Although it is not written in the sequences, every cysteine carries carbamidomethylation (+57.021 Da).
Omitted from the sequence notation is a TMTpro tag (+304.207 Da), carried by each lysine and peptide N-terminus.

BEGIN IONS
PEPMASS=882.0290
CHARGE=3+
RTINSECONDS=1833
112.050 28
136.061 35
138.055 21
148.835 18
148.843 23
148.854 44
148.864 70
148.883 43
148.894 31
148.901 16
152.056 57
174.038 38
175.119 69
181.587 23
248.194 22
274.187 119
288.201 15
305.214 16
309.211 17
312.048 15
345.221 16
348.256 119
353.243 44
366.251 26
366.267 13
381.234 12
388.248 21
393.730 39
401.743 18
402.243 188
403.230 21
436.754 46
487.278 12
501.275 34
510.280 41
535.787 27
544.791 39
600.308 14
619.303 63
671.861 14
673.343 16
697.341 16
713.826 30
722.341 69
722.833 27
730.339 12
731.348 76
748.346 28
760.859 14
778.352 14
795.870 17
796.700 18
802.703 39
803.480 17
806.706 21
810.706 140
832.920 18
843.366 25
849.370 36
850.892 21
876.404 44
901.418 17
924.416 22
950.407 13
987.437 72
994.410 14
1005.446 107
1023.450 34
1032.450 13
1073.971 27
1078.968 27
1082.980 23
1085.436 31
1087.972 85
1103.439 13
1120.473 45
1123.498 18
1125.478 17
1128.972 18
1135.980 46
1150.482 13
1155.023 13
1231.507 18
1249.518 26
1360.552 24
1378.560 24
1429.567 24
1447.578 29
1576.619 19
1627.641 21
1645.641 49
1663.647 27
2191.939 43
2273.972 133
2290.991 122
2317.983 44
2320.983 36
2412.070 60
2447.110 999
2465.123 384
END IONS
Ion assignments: 175.12 -> y1+; 274.19 -> y2+; 305.21 -> cleaved tag; 309.21 -> b2++; 393.73 -> b4-NH3++; 402.24 -> b4++; 403.23 -> y3+; 436.75 -> b5-H3PO4++; 501.28 -> b6-H3PO4++; 619.30 -> y5+; 730.34 -> y6-H2O+; 748.35 -> y6+; 803.48 -> b4+; 849.37 -> parent-H3PO4+++; 876.40 -> y7+; 987.44 -> y8-H2O+; 1005.45 -> y8+; 1103.44 -> y9-NH3+; 1120.47 -> y9+; 1231.51 -> y10-H2O+; 1249.52 -> y10+; 1360.55 -> y11-H2O+; 1378.56 -> y11+; 1447.58 -> y12-H3PO4+; 1576.62 -> y13-H3PO4+
Proposed peptides: {"RRADS[+79.9663]ES[+79.9663]EEDEQESEEVR": "firm, 99%"}
Modified residues: phosphorylation on S5 and phosphorylation on S7
Theoretical neutral mass: 2643.0659 Da
Error: -0.3 ppm
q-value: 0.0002
Source protein: Splicing factor C9orf78 homolog (Q3TQI7)
Observed mass: 2643.065 Da
Order not shown by the fragments: R1-R2, A3-D4, S5-S7, S14-E15

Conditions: The sample material stems from Mus musculus. The study asks whether the phosphatases Phlpp1 and Phlpp2 regulate endochondral ossification and how their loss changes chondrocyte signaling. Chondrocytes from wild type, Phlpp1-/-, Phlpp2-/- and Phlpp1/2 double knockout mice were profiled by TMTpro-multiplexed total and phospho-proteomics, alongside transcriptomics. Experimental condition: material: chondrocytes; extract: phosphopeptide enriched (Fe-NTA); fraction: 03. The digest was prepared with trypsin. These spectra were measured on Orbitrap Fusion Lumos.